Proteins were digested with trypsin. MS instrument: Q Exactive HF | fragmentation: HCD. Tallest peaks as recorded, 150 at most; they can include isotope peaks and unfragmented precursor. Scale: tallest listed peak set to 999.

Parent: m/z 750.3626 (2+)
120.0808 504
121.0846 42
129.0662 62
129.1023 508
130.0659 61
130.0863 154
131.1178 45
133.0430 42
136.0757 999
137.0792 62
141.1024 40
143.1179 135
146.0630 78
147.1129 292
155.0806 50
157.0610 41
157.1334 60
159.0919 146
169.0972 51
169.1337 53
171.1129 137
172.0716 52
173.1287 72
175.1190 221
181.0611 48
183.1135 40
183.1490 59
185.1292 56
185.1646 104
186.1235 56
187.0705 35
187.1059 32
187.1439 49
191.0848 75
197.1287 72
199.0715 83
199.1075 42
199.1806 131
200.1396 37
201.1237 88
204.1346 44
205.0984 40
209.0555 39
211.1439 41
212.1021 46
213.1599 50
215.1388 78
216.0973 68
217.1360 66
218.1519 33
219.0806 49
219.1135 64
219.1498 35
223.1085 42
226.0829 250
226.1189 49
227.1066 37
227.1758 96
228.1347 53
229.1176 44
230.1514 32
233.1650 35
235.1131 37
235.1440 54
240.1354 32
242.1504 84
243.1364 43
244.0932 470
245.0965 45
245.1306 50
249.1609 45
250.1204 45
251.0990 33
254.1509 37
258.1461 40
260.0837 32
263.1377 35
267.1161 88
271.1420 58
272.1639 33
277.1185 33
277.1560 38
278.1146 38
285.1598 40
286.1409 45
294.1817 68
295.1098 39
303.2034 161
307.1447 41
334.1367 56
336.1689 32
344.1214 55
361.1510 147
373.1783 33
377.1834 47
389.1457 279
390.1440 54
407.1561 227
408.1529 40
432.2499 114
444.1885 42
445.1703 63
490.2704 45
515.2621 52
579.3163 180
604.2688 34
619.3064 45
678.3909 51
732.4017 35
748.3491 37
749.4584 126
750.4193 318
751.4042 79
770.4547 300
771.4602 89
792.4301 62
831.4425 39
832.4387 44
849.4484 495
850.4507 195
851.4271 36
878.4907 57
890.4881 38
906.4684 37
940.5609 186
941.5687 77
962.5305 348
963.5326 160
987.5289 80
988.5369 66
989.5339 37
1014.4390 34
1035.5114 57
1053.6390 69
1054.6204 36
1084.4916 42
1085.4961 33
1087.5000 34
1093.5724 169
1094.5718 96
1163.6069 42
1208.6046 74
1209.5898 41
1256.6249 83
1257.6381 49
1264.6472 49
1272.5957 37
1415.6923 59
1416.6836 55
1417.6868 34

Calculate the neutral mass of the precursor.
Mass (neutral) 1498.711 Da, computed as (m/z − 1.00728) × 2.

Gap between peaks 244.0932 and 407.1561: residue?
The gap amounts to 163.0629; the matching residue is tyrosine (Y) at residue mass 163.0633.

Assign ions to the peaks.
147.1129 → y1
303.2034 → y3
432.2499 → y4
579.3163 → y5
678.3909 → y6
792.4301 → y7
849.4484 → y8
962.5305 → y9
1093.5724 → y10
1256.6249 → y11
244.0932 → b2
407.1561 → b3
129.1023 → y1-H2O
130.0863 → y1-NH3
831.4425 → y8-H2O
226.0829 → b2-H2O
389.1457 → b3-H2O
216.0973 → a2
143.1179 → internal-LG-CO
171.1129 → internal-LG
172.0716 → internal-GN
187.0705 → internal-EG
217.1360 → internal-ML-CO
245.1306 → internal-ML
250.1204 → internal-NY-CO
267.1161 → internal-YM-CO
271.1420 → internal-GNV
277.1185 → internal-FE
278.1146 → internal-NY
286.1409 → internal-EGV
295.1098 → internal-YM
120.0808 → Imm-F
136.0757 → Imm-Y
121.0846 → Imm-F isotope
137.0792 → Imm-Y isotope
245.0965 → b2 isotope
850.4507 → y8 isotope
963.5326 → y9 isotope
1094.5718 → y10 isotope
1257.6381 → y11 isotope

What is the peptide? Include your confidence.
ENYMLGNVFEGVK
Chance of being right: 99%

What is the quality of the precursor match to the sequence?
The calculated value is m/z 750.3636, and the resulting error is -1.3 ppm.

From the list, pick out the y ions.
y1, y3, y4, y5, y6, y7, y8, y9, y10 and y11.